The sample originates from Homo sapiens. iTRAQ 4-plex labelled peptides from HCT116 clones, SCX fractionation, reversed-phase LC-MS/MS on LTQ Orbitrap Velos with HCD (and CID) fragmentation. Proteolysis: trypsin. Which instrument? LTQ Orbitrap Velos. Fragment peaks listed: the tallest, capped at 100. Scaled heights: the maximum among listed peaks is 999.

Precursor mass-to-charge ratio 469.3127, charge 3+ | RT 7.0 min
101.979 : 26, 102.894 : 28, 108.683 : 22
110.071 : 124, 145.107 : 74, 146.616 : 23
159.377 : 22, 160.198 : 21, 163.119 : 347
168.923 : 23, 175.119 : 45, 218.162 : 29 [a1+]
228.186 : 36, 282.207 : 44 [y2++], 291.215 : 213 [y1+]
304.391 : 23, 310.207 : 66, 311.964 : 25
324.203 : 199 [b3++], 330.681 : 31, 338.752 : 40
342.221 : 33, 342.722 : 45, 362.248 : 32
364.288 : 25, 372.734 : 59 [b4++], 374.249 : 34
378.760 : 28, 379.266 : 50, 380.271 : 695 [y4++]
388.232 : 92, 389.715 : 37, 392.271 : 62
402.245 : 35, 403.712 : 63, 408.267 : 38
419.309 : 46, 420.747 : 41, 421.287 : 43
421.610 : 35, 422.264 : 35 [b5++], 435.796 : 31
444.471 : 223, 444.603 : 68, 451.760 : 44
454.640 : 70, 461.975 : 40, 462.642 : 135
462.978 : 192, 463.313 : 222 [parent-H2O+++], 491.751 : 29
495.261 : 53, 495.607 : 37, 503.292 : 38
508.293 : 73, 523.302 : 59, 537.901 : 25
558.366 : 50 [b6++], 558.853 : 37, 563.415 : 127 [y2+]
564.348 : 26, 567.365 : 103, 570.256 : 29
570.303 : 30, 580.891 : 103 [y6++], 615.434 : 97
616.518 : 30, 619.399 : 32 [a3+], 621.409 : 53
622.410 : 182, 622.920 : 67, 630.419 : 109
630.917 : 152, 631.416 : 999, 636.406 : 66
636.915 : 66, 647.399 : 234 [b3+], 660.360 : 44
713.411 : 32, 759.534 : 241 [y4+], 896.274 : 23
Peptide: [+144.1021]-TK[+144.1021]EPVK[+144.1021]K[+144.1021], probability 0.85; else something unlisted, probability 0.15
Calculated monoisotopic mass: 1404.9152 Da
Matched intensity: 31%
Backbone bonds with an ion: 5 of 6
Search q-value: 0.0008
Taxon: Homo sapiens
Measured neutral mass: 1404.916 Da